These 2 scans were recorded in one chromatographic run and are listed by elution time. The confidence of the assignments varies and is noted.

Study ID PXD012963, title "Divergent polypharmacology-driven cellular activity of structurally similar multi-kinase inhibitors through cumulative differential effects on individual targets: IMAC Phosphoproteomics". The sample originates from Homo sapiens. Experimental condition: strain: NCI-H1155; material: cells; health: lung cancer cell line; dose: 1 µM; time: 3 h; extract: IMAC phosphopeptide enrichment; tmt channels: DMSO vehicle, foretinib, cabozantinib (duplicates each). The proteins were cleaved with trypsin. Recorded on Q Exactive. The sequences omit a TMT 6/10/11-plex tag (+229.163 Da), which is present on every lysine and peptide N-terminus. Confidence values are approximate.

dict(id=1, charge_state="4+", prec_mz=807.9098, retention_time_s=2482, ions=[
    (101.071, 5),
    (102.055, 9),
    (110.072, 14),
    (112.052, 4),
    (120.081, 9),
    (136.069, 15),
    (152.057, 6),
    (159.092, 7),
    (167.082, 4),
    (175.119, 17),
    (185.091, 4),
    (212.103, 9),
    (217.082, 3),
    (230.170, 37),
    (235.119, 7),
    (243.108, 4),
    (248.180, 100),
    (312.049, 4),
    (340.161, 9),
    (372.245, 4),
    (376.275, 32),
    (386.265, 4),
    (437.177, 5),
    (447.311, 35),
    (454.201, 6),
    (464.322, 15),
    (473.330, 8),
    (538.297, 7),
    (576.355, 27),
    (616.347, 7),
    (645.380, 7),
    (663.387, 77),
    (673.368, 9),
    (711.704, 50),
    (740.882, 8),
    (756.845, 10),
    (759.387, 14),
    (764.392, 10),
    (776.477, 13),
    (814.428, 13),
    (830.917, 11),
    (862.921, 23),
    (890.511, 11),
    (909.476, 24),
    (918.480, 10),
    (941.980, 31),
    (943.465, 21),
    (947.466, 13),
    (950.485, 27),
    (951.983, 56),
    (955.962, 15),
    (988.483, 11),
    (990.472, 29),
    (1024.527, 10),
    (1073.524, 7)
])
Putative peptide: RS(+79.97)QERDNLGM(+15.99)LVWSPNQNLSEAK picked at isotope +2
Confidence: 90%
Lower-ranked matches: RS(+79.97)QERDNLGM(+15.99)LVWSPN(+0.98)QNLSEAK picked at isotope +1, 5%
The extra dalton could be deamidation or an isotope peak.
Fragment annotation for the first candidate:
imm(Q)	101.07
imm(E)	102.06
imm(W)	159.09
tag ion	230.17
internal PNQ	340.16
y1+	376.28
y2+	447.31
internal PNQN	454.20
y3+	576.36
y4-H2O+	645.38
y4+	663.39
b10++	756.85
b11-H3PO4++	764.39
y5+	776.48
b12++	862.92
y6+	890.51
b14-H3PO4++	950.49
b13++	955.96
b14-H2O++	990.47

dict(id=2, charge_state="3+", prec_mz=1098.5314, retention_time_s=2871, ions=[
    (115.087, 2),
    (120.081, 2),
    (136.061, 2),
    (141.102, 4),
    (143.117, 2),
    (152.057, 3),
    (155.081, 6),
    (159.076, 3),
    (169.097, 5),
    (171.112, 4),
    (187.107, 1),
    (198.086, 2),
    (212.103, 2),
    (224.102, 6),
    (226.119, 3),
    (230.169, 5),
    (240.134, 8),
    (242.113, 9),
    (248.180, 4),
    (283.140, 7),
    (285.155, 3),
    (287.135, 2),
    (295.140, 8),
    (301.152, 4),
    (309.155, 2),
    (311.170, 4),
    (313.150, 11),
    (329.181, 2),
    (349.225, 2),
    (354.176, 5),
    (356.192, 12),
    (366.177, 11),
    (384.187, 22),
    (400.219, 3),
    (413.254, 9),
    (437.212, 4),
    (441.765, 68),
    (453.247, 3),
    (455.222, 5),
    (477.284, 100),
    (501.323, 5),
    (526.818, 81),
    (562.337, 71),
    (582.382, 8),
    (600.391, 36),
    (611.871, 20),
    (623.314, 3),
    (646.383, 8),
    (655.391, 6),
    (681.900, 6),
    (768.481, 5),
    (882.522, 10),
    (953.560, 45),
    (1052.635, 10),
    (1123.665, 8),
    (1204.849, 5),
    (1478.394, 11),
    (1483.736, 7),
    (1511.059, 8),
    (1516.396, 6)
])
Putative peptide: no confident match